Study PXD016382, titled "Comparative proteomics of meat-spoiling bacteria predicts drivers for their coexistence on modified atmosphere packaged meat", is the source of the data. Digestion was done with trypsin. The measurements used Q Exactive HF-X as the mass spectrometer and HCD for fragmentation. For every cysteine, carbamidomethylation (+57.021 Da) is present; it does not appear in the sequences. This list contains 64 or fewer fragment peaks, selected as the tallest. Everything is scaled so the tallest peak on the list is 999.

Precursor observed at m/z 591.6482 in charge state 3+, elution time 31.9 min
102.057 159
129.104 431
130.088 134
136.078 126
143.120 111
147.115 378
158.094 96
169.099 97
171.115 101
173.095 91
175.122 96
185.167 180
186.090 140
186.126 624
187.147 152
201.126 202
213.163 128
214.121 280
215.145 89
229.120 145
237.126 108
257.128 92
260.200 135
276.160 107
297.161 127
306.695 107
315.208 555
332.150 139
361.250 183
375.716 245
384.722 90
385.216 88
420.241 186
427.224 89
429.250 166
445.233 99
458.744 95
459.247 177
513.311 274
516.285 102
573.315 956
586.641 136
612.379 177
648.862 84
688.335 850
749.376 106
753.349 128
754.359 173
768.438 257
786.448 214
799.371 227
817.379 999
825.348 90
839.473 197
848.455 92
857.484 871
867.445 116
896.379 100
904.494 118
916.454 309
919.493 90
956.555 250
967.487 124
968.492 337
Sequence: KPSTVVSSAVEN[+0.9840]GSNPAK [99%]
Modified residues: deamidation on N12 | Calculated mass: 1771.8952 Da | Intensity explained: 55% | Bond coverage: 10 of 17 | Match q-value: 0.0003 | Protein: PBP1A family penicillin-binding protein (RAK27_17680, A0AAW9JUG9) | Organism: Carnobacterium maltaromaticum | Order taken from the database: K1-V5, N12-G13, P16-A17
Annotation:
  147.12 y1
  315.21 y3
  429.25 y4
  516.29 y5
  688.34 y7
  817.38 y8
  916.45 y9
  513.31 b5
  612.38 b6
  306.70 b6(2+)
  786.45 b8
  857.48 b9
  956.56 b10
  129.10 y1-18
  130.09 y1-17
  201.13 y2-17
  799.37 y8-18
  768.44 b8-18
  384.72 b8-18(2+)
  385.22 b8-17(2+)
  839.47 b9-18
  420.24 b9-18(2+)
  143.12 int(AV-28)
  169.10 int(PA)
  171.12 int(AV)
  229.12 int(VE)
  102.06 imm. E